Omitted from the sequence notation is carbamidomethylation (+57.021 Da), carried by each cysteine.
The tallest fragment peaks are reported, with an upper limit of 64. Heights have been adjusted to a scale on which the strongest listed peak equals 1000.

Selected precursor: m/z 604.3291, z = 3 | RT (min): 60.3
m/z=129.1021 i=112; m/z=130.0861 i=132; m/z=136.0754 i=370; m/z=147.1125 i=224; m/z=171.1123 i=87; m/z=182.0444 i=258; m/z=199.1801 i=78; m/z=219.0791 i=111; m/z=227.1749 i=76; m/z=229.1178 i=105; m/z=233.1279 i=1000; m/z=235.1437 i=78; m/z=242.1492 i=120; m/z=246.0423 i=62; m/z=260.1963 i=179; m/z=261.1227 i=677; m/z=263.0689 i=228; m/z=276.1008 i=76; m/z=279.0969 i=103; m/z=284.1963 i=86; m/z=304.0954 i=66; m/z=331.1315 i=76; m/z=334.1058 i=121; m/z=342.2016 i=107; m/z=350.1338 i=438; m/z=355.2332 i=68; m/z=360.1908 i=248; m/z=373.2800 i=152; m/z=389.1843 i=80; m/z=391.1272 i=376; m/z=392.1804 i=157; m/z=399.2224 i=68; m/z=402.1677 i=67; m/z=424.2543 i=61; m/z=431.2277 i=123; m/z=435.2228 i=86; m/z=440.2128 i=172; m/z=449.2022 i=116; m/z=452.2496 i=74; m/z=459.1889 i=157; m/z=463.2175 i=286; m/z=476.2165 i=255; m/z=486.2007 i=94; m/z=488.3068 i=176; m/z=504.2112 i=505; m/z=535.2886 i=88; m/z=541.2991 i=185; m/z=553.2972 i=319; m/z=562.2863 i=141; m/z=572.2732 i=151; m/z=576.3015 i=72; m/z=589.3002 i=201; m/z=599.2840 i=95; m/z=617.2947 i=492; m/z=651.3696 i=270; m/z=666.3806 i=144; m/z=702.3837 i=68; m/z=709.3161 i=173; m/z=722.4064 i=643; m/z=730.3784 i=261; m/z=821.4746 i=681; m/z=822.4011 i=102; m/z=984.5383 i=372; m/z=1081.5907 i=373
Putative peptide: DM[Oxidation]AGLLLPYVAYDLIK [0.99]
Molecular formula: C85H135N17O24S; Calculated mass: 1809.9587 Da; Explained intensity: 88%; Bond coverage: 14 of 15; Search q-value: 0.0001; Protein match: Conserved carboxylase region (Cthe_0701, A3DDA7); Residues: 175-190; Measured neutral mass: 1809.965 Da; Residues the ladder does not order: D1-M2
Labelled peaks: 147.1125 y1 | 260.1963 y2 | 373.2800 y3 | 488.3068 y4 | 651.3696 y5 | 722.4064 y6 | 821.4746 y7 | 984.5383 y8 | 1081.5907 y9 | 541.2991 y9 2+ | 263.0689 b2 | 334.1058 b3 | 391.1272 b4 | 504.2112 b5 | 617.2947 b6 | 730.3784 b7 | 129.1021 y1-H2O | 130.0861 y1-NH3 | 440.2128 b5-CH4SO | 486.2007 b5-H2O | 553.2972 b6-CH4SO | 599.2840 b6-H2O | 666.3806 b7-CH4SO | 476.2165 a5 | 589.3002 a6 | 702.3837 a7 | 171.1123 int. GL | 199.1801 int. LL-CO | 219.0791 int. M[Oxidation]A | 227.1749 int. LL | 229.1178 int. DL | 233.1279 int. PY-CO | 242.1492 int. AGL | 261.1227 int. PY | 276.1008 int. M[Oxidation]AG | 279.0969 int. YD | 284.1963 int. GLL | 342.2016 int. DLI | 350.1338 int. AYD | 355.2332 int. AGLL | 360.1908 int. PYV | 389.1843 int. M[Oxidation]AGL | 392.1804 int. YDL | 431.2277 int. PYVA | 449.2022 int. VAYD | 463.2175 int. AYDL | 709.3161 int. PYVAYD | 136.0754 imm. Y

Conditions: Recorded for this sample: organism: SEM1b microbial consortium (Ruminiclostridium thermocellum, Coprothermobacter proteolyticus, Methanothermobacter thermautotrophicus and others); material: cells from culture; medium: spruce cellulose medium; time: 18 h. The enzyme used for digestion was trypsin. How were the spectra acquired? On Q Exactive, using HCD.